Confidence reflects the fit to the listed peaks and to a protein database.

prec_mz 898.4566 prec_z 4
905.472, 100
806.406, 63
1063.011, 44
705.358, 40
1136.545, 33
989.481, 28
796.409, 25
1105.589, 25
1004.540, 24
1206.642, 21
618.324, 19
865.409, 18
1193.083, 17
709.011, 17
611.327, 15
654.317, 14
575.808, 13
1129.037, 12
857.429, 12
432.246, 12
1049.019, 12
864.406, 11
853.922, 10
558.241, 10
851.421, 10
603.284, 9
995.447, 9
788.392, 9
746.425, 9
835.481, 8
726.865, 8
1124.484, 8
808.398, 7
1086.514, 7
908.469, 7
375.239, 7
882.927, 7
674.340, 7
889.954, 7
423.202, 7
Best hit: HTKPGLLSMANAGPNTN[Deamidated]GSQFFITTVVTSWLDGK, low; HTKPGLLSMANAGPN[Deamidated]TNGSQFFITTVVTSWLDGK, very low
Localization is not certain.
Neutral mass: 3589.797 Da
Fragment assignments (best match): 423.202: int QFF; 432.246: y4; 575.808: b11 2+; 611.327: b12 2+; 618.324: y5; 705.358: y6; 709.011: b21 3+; 788.392: y7-H2O; 806.406: y7; 905.472: y8; 989.481: b20 2+; 1004.540: y9; 1063.011: b21 2+; 1105.589: y10; 1136.545: b22 2+; 1193.083: b23 2+; 1206.642: y11

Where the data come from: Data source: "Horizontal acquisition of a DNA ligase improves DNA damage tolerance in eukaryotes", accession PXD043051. Sample: Adineta vaga. Enzyme used for proteolysis: trypsin. Mass spectrometer used: timsTOF Pro.